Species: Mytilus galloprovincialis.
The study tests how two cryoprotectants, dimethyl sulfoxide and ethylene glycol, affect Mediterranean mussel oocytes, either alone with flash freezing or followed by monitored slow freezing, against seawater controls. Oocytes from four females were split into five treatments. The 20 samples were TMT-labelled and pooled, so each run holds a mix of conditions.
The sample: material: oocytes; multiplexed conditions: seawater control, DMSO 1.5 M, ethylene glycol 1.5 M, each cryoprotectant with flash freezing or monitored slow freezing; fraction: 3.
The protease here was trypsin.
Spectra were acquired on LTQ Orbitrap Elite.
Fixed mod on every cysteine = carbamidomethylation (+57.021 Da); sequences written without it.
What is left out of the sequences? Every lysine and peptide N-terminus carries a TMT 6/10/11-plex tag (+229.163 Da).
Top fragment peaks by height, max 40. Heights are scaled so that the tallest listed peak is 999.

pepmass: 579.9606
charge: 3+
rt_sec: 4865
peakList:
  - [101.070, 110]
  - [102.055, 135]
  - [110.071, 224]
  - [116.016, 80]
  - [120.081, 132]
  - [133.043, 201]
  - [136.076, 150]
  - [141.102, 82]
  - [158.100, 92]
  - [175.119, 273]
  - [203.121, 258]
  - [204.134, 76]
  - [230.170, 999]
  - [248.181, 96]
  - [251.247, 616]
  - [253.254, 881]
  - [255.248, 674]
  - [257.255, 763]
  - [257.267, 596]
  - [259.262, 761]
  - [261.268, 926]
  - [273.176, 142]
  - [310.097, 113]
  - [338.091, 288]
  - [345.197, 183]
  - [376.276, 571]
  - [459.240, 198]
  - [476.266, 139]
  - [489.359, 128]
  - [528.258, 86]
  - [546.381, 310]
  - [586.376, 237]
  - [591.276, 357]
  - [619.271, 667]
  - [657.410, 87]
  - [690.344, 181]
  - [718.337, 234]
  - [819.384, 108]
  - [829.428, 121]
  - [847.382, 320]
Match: DNCVECGQGLK
ID confidence: almost certain, 99%
Competing matches: none close
Modified residues: only the fixed ones | Error: +0.5 ppm | Intensity explained: 38% | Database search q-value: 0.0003 | Protein match: MRH domain-containing protein (MGAL_10B020092, A0A8B6GV17) | Species: Mytilus galloprovincialis | Precursor neutral mass: 1736.860 Da | Stretches of unproven order: C6-Q8
Matched peaks:
mz,ion
230.170,cleaved tag
619.271,b3
376.276,y1
591.276,a3
847.382,b5
546.381,y3
718.337,b4
133.043,immonium C(cam)
459.240,b2
345.197,b1
690.344,a4
102.055,immonium E
489.359,y2
101.070,immonium Q
819.384,a5
657.410,y4-NH3